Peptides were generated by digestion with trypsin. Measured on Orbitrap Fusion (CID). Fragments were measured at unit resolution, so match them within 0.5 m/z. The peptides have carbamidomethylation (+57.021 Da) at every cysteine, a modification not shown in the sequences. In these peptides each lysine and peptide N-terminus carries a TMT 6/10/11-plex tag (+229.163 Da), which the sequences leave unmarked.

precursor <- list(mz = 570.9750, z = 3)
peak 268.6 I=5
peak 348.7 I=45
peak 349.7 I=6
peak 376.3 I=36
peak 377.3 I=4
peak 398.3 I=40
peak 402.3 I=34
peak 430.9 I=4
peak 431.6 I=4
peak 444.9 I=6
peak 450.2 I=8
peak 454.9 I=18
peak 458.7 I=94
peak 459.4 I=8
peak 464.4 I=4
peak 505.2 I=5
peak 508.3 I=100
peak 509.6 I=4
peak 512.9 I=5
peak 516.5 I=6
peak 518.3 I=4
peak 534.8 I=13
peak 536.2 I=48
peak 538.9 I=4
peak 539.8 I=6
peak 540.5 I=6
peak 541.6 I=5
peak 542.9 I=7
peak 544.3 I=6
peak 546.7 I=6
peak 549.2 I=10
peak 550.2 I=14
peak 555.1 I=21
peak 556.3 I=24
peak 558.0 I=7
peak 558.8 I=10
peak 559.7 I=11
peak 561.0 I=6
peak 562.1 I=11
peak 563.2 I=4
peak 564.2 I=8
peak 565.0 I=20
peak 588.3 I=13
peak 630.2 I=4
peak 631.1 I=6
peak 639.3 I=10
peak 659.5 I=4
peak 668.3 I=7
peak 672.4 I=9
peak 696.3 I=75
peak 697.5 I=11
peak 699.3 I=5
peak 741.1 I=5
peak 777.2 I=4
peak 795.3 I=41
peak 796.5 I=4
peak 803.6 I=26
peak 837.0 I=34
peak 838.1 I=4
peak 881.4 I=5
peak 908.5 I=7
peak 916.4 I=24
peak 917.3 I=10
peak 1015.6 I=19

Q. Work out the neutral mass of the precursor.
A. 1709.903 Da. Working: subtract the proton mass 1.00728 from the m/z, then multiply by 3.

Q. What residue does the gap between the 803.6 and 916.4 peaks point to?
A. The interval measures 112.8 and matches leucine or isoleucine (L/I), residue mass 113.1.

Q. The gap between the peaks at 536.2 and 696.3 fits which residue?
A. The gap comes to 160.1. The residue that fits is cysteine (C) with carbamidomethylation, residue mass 160.0.

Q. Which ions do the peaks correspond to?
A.
m/z 348.7: y(3)++
m/z 376.3: y(1)
m/z 377.3: y(1) isotope
m/z 398.3: y(4)++
m/z 402.3: a(2) or b(5)++
m/z 454.9: y(5)++
m/z 458.7: b(6)++
m/z 508.3: b(7)++
m/z 516.5: a(3)
m/z 518.3: y(2)-H2O
m/z 536.2: y(2)
m/z 544.3: b(3)
m/z 565.0: precursor-H2O+++
m/z 588.3: b(8)++
m/z 668.3: b(9)++
m/z 672.4: b(4)
m/z 696.3: y(3)
m/z 795.3: y(4)
m/z 796.5: y(4) isotope
m/z 803.6: b(5)
m/z 908.5: y(5)
m/z 916.4: b(6)
m/z 917.3: b(6) isotope
m/z 1015.6: b(7)

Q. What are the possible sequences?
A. VTNQMIVCCK [0.99]

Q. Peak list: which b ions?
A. b3, b4, b5, b6, b7, b8 and b9.